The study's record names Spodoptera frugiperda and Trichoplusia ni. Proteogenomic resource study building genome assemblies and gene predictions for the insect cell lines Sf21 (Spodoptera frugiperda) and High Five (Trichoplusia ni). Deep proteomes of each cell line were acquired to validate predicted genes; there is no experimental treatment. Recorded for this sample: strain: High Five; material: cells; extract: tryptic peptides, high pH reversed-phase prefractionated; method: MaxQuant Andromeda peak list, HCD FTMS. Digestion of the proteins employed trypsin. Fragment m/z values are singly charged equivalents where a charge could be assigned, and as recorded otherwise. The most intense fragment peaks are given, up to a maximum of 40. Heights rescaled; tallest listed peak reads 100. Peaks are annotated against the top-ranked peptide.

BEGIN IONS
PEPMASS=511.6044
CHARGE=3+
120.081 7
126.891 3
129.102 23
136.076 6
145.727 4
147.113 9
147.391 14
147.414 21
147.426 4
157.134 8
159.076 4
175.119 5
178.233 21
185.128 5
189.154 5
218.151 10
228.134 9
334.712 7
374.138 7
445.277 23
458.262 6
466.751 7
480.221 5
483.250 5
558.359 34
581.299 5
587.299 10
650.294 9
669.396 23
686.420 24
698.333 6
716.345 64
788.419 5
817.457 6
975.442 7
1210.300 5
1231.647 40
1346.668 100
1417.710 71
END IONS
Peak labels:
  147.113 y(1)
  218.151 y(2)
  445.277 y(4)
  558.359 y(5)
  686.420 y(6)
  817.457 y(7)
  458.262 b(4)
  587.299 b(5)
  716.345 b(6)
  975.442 b(8)
  129.102 y(1)-18
  669.396 y(6)-17
  698.333 b(6)-18
Candidates, best first:
#1 KLSEEEMQLNIAK, 99%
Modified residues: none
Error: -0.1 ppm
Cleavages seen: 8 of 12
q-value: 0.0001
Source protein: 25S rRNA (Cytosine-C(5))-methyltransferase nop2 (LOC113505801, A0A7E5WUC3)
Position in protein: 244-256
Species: Trichoplusia ni
Precursor neutral mass: 1531.791 Da